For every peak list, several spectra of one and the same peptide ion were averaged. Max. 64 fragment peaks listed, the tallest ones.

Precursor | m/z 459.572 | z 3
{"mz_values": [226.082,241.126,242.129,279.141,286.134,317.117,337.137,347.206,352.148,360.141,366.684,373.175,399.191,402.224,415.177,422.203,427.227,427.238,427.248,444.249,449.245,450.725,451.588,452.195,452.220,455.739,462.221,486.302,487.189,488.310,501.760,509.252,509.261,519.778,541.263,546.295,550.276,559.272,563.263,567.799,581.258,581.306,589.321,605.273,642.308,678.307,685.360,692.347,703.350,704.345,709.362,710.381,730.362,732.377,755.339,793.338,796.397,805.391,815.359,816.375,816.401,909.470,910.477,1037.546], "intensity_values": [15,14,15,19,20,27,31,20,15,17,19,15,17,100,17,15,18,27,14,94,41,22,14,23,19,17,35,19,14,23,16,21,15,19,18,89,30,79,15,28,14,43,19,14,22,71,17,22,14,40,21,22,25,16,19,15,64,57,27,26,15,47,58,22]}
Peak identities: y3 (347.206) | y4 (444.249) | y6 (709.362) | y8 (909.470) | y9 (1037.546) | y10²⁺ (567.799) | b5 (581.306) | b7 (796.397) | y4-NH3 (427.227) | y6-NH3 (692.347) | y10-NH3²⁺ (559.272) | b2-NH3 (226.082)
Peptide call: NQPQLSQHPTAR, 99%
Chemical formula: C57H93N21O19
Order not fixed by the main ion series: N1-Q2, T10-R12

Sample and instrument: Sample source (organism): Zea mays. Note that fragmentation was by CID.